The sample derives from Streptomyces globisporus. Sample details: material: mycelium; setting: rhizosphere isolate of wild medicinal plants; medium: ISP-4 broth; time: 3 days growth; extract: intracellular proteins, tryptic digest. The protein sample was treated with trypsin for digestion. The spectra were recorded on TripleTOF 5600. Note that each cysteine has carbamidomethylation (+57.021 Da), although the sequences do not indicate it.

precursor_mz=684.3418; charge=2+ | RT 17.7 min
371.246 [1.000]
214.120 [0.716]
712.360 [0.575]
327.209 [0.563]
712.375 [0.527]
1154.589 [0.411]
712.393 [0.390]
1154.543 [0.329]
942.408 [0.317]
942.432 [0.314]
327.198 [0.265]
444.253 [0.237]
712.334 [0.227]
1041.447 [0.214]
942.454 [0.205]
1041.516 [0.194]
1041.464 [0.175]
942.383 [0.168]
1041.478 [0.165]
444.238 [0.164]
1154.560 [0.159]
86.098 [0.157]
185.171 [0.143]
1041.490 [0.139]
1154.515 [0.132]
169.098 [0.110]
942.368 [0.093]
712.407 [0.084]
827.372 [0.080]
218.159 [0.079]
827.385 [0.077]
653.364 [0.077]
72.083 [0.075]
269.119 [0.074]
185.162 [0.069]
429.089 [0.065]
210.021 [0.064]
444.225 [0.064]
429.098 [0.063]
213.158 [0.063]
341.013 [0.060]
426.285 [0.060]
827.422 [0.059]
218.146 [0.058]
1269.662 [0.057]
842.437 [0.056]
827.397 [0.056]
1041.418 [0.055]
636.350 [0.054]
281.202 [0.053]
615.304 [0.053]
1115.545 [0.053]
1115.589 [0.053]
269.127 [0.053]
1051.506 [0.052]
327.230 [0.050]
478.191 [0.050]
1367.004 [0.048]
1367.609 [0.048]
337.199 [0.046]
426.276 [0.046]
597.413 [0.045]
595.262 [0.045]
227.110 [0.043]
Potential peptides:
1. NVLVDDPGNPEAK: 99%
PTMs: none
Calculated mass: 1366.6729 Da
Cleavages seen: 8 of 12
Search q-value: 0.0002
Observed mass: 1366.669 Da
Stretches of unproven order: N1-V2, G8-N9, P10-E11, A12-K13
Interpreted peaks: 72.08 is imm. V, 86.10 is imm. L/I, 214.12 is b2, 218.15 is y2, 327.20 is b3, 426.28 is b4, 444.24 is y4, 615.30 is y6, 712.36 is y7, 827.39 is y8, 942.41 is y9, 1041.49 is y10, 1154.56 is y11